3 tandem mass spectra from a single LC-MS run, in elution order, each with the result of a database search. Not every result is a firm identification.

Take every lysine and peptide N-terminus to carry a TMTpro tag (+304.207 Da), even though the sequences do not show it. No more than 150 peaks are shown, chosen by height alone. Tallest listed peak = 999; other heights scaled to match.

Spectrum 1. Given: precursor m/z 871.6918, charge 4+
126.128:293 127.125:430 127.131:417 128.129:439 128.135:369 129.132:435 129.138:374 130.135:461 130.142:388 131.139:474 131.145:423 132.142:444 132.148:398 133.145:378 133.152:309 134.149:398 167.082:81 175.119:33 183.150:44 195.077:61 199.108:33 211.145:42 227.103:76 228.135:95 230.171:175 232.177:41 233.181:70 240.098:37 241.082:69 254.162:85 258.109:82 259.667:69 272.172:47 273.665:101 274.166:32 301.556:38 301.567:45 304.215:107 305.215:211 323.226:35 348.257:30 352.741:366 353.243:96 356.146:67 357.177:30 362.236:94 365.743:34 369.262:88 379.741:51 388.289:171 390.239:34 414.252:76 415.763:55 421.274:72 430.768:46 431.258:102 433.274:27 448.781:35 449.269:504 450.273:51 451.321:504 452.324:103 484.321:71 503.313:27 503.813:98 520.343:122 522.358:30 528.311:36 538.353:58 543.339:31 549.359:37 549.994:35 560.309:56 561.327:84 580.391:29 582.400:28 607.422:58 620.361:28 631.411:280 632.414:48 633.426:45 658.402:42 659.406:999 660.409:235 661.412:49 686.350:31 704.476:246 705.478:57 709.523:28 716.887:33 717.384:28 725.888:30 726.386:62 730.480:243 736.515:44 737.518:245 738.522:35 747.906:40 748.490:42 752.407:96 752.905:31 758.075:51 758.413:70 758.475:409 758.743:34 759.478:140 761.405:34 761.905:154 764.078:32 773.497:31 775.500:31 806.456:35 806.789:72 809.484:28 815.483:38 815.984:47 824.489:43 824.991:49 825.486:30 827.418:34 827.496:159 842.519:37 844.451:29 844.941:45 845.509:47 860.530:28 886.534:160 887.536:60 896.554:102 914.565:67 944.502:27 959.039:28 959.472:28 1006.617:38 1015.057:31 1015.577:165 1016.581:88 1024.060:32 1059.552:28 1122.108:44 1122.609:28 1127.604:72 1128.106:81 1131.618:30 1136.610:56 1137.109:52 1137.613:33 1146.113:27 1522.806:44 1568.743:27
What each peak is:
- 126.128: reporter ion
- 127.125: reporter ion
- 127.131: reporter ion
- 128.129: reporter ion
- 128.135: reporter ion
- 129.132: reporter ion
- 129.138: reporter ion
- 130.135: reporter ion
- 130.142: reporter ion
- 131.139: reporter ion
- 131.145: reporter ion
- 132.142: reporter ion
- 132.148: reporter ion
- 133.145: reporter ion
- 133.152: reporter ion
- 134.149: reporter ion
- 183.150: internal-PI-CO
- 199.108: internal-EP-CO
- 211.145: internal-PI
- 227.103: internal-EP
- 228.135: internal-VQ
- 240.098: internal-QE-H2O
- 254.162: internal-PR
- 258.109: internal-QE
- 304.215: y2++
- 305.215: whole tag
- 352.741: y3++
- 353.243: y3++ iso1
- 356.146: internal-EPE
- 357.177: internal-VQE
- 362.236: b1
- 421.274: a2
- 430.768: y5-H3PO4++
- 431.258: b2-H2O
- 449.269: b2
- 450.273: b2 iso1
- 451.321: y1
- 452.324: y1 iso1
- 528.311: b3-H2O
- 607.422: y2
- 631.411: a4
- 632.414: a4 iso1
- 659.406: b4
- 660.409: b4 iso1
- 661.412: b4 iso2
- 704.476: y3
- 705.478: y3 iso1
- 730.480: a5
- 758.475: b5
- 759.478: b5 iso1
- 773.497: y4-H3PO4
- 824.489: y9-H3PO4++
- 824.991: y9-H3PO4++ iso1
- 825.486: y9-H3PO4++ iso2
- 860.530: y5-H3PO4
- 886.534: b6
- 887.536: b6 iso1
- 1015.577: b7
- 1016.581: b7 iso1
Best match: GSPIVQEPEEAS[Phospho]EPKEESS[Phospho]PRK via the M+1 peak, 95%

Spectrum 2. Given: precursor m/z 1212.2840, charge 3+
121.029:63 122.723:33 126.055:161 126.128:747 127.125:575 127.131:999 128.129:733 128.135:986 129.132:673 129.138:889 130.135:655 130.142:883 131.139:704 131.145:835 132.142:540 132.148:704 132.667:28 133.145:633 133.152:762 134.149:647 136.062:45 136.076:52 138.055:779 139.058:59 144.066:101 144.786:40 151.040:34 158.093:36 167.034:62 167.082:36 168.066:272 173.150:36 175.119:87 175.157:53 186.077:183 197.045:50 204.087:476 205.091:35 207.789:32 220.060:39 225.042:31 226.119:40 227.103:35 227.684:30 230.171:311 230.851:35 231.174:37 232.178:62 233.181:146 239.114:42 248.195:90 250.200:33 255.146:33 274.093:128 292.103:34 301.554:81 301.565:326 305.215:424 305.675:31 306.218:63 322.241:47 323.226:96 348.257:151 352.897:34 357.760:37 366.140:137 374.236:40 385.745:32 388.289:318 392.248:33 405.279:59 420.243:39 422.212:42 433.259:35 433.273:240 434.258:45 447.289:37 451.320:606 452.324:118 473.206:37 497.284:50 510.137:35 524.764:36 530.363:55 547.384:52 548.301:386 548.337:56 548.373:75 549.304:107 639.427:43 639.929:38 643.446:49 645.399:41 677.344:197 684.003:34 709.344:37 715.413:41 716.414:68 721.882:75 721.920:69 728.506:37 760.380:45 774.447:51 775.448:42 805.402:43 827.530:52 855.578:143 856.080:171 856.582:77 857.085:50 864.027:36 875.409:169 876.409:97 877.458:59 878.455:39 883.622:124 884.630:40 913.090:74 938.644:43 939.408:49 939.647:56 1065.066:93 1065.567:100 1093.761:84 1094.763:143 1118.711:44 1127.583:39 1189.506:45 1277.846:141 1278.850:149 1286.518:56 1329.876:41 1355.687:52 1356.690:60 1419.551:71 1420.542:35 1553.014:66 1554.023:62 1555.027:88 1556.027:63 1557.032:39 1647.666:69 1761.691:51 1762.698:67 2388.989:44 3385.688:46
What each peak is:
- 126.128: reporter ion
- 127.125: reporter ion
- 127.131: reporter ion
- 128.129: reporter ion
- 128.135: reporter ion
- 129.132: reporter ion
- 129.138: reporter ion
- 130.135: reporter ion
- 130.142: reporter ion
- 131.139: reporter ion
- 131.145: reporter ion
- 132.142: reporter ion
- 132.148: reporter ion
- 133.145: reporter ion
- 133.152: reporter ion
- 134.149: reporter ion
- 305.215: whole tag
- 306.218: whole tag iso1
- 405.279: a1
- 433.273: b1
- 451.320: y1
- 452.324: y1 iso1
- 547.384: y4++
- 548.301: b2
- 549.304: b2 iso1
- 639.427: y6++
- 639.929: y6++ iso1
- 643.446: internal-PIK
- 677.344: b3
- 760.380: b4-CH4SO
- 827.530: internal-PSPIK
- 855.578: y7++
- 856.080: y7++ iso1
- 856.582: y7++ iso2
- 857.085: y7++ iso3
- 875.409: b5-CH4SO
- 876.409: b5-CH4SO iso1
- 883.622: y2
- 884.630: y2 iso1
- 913.090: y8++
- 939.408: b5
- 1093.761: y4
- 1094.763: y4 iso1
- 1277.846: y6
- 1278.850: y6 iso1
Best match: QDEM[Oxidation]DES[Phospho]DDDLDDKPSPIKK via the M+2 peak, 99%

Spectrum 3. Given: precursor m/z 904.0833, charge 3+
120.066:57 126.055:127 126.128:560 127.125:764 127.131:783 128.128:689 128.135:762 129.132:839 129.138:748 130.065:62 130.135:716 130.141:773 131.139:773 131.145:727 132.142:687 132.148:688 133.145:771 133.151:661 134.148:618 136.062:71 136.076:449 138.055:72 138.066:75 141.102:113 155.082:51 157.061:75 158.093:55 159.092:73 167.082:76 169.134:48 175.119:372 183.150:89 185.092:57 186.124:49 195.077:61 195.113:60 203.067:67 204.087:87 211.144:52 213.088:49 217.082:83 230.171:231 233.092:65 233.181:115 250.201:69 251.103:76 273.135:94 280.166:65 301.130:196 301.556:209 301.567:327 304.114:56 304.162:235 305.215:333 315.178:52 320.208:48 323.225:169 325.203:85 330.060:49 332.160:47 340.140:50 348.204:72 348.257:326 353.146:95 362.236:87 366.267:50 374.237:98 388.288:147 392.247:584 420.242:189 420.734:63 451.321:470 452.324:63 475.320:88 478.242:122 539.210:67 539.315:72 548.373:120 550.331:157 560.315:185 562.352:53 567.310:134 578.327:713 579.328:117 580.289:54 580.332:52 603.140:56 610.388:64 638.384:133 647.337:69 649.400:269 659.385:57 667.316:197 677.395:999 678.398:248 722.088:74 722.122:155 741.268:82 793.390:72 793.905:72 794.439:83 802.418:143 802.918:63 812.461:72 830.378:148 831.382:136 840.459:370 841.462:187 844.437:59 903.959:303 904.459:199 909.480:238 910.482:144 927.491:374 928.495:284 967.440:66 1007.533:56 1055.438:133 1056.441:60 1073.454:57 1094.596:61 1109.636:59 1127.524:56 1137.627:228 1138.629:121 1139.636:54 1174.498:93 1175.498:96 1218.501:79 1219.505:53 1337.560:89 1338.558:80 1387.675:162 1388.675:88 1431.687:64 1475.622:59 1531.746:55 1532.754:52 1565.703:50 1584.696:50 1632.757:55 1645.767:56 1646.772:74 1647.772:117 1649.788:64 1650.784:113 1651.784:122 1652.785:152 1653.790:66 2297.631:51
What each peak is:
- 120.066: y1
- 126.128: reporter ion
- 127.125: reporter ion
- 127.131: reporter ion
- 128.128: reporter ion
- 128.135: reporter ion
- 129.132: reporter ion
- 129.138: reporter ion
- 130.135: reporter ion
- 130.141: reporter ion
- 131.139: reporter ion
- 131.145: reporter ion
- 132.142: reporter ion
- 132.148: reporter ion
- 133.145: reporter ion
- 133.151: reporter ion
- 134.148: reporter ion
- 136.076: imm(Y)
- 159.092: imm(W)
- 217.082: y2-H2O
- 304.114: y3-H2O
- 305.215: whole tag
- 315.178: internal-SAR
- 348.204: internal-PLH
- 392.247: b1
- 478.242: internal-YSAR
- 550.331: a2
- 560.315: b2-H2O
- 578.327: b2
- 579.328: b2 iso1
- 580.332: b2 iso2
- 649.400: a3
- 659.385: b3-H2O
- 677.395: b3
- 678.398: b3 iso1
- 812.461: a4
- 840.459: b4
- 841.462: b4 iso1
- 909.480: b5-H2O
- 910.482: b5-H2O iso1
- 927.491: b5
- 928.495: b5 iso1
- 1109.636: a7
- 1137.627: b7
- 1138.629: b7 iso1
- 1139.636: b7 iso2
- 1174.498: y12-H3PO4
- 1175.498: y12-H3PO4 iso1
- 1337.560: y13-H3PO4
- 1338.558: y13-H3PO4 iso1
Best match: SWVYSPLHYSARPAS[Phospho]DGESDT via the M+1 peak, 45% or SWVYSPLHYS[Phospho]ARPASDGESDT via the M+1 peak, 35% or SWVYSPLHYSARPASDGES[Phospho]DT via the M+1 peak, 5%
Too few site-determining ions to place the modification firmly.

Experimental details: The sample derives from Mus musculus. Brain proteome and phosphoproteome of APP knock-in (NL-G-F) mice were profiled with TMT labelling and compared with wild type controls to understand molecular changes in amyloid pathology. Experimental condition: material: brain. The peptides come from proteins digested with trypsin. Recorded with HCD fragmentation (instrument: Q Exactive HF).